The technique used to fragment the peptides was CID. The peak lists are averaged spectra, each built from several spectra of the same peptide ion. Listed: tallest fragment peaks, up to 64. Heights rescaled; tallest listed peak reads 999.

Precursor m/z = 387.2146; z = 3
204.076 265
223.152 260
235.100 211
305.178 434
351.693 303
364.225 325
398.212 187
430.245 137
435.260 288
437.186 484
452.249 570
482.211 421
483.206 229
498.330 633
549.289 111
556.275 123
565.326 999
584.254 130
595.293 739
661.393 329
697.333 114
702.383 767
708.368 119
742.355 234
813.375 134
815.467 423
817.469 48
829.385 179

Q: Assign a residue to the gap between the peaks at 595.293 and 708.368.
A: The gap comes to 113.075. The residue that fits is leucine or isoleucine (L/I), residue mass 113.084.

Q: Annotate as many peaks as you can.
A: 305.178 = y3+, 452.249 = y4+, 565.326 = y5+, 702.383 = y6+, 351.693 = y6++, 815.467 = y7+, 595.293 = b5+, 708.368 = b6+, 364.225 = int(LHL), 398.212 = int(HLF), 435.260 = int(ALHL), 482.211 = int(C[Carbamidomethyl]ALH), 483.206 = int(C[Carbamidomethyl]ALH) iso1

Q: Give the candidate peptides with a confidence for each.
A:
#1 LC[Carbamidomethyl]ALHLFSAK, very strong, 99%